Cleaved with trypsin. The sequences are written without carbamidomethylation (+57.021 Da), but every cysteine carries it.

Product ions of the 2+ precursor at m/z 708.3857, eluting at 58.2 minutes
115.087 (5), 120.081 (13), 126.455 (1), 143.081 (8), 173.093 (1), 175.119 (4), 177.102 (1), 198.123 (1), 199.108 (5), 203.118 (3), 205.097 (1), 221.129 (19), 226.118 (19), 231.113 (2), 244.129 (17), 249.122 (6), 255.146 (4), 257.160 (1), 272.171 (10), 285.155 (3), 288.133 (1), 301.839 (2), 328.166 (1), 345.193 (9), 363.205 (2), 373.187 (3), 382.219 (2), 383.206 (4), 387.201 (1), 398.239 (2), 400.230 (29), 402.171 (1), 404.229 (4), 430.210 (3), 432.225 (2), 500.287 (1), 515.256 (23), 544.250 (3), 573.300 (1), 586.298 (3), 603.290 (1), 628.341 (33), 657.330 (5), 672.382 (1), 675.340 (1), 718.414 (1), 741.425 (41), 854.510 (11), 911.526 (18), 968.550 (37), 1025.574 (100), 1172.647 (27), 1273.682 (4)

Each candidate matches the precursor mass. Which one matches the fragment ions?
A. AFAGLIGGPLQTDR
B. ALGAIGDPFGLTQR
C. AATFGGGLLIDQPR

C = AATFGGGLLIDQPR. Compare the matched b and y ions: 2 for A, 2 for B and 15 for C.

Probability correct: 99%
Peaks accounted for:
1025.574 → y_10
741.425 → y_6
968.550 → y_9
628.341 → y_5
400.230 → y_3
1172.647 → y_11
515.256 → y_4
221.129 → internal TF-CO
226.118 → b_3-H2O
911.526 → y_8
244.129 → b_3
120.081 → imm F
854.510 → y_7
272.171 → y_2
143.081 → b_2
249.122 → internal TF
657.330 → b_8-H2O
115.087 → a_2
255.146 → y_2-NH3
1273.682 → y_12
175.119 → y_1
383.206 → y_3-NH3
373.187 → b_4-H2O
544.250 → b_7-H2O
430.210 → b_5-H2O
285.155 → internal GGGL
231.113 → internal TF-H2O
382.219 → y_3-H2O
173.093 → internal AT
177.102 → internal FG-CO
205.097 → internal FG
675.340 → b_8